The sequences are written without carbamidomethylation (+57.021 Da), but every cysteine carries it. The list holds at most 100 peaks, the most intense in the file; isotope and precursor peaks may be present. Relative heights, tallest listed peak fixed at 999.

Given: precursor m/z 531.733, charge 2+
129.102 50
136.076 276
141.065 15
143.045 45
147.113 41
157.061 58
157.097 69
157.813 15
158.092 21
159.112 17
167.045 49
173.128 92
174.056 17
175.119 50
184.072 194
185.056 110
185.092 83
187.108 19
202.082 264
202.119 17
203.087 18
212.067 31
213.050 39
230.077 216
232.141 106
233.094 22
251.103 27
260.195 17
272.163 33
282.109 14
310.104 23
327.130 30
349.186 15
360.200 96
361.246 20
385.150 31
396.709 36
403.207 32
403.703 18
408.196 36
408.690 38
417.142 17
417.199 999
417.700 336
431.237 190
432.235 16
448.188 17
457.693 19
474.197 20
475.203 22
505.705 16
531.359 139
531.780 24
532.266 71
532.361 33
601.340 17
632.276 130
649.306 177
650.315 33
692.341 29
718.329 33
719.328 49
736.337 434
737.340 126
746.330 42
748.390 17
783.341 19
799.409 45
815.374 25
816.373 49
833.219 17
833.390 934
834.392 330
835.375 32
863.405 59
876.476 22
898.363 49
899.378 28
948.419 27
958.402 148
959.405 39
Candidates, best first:
#1 NDPSW[Dioxidation]AQGR [90%]
Mods: dioxidation on W5
Calculated mass: 1061.4526 Da
Backbone bonds with an ion: 8 of 8
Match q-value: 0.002
Order taken from the database: none
Peak labels:
| m/z | ion |
|---|---|
| 417.199 | y7++ |
| 833.390 | y7 |
| 736.337 | y6 |
| 417.700 | y7++ isotope |
| 834.392 | y7 isotope |
| 202.082 | a2 |
| 230.077 | b2 |
| 431.237 | y4 |
| 649.306 | y5 |
| 632.276 | y5-NH3 |
| 737.340 | y6 isotope |
| 232.141 | y2 |
| 360.200 | y3 |
| 185.092 | PS internal |
| 157.097 | PS-CO internal |
| 175.119 | y1 |
| 213.050 | b2-NH3 |
| 408.690 | y7-NH3++ |
| 408.196 | y7-H2O++ |
| 650.315 | y5 isotope |
| 718.329 | y6-H2O |
| 212.067 | b2-H2O |
| 327.130 | b3 |
| 948.419 | y8 |
| 815.374 | y7-H2O |
| 310.104 | b3-NH3 |
| 158.092 | y1-NH3 |
| 474.197 | PSW[Dioxidation]A internal |
| 203.087 | a2 isotope |

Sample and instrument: Species in the dataset: Ramazzottius varieornatus and Hypsibius exemplaris. Sample conditions: material: storage cells; treatment: starved 48 h. Digestion enzyme: trypsin. MS2 spectra: HCD, acquired on Orbitrap Exploris 480.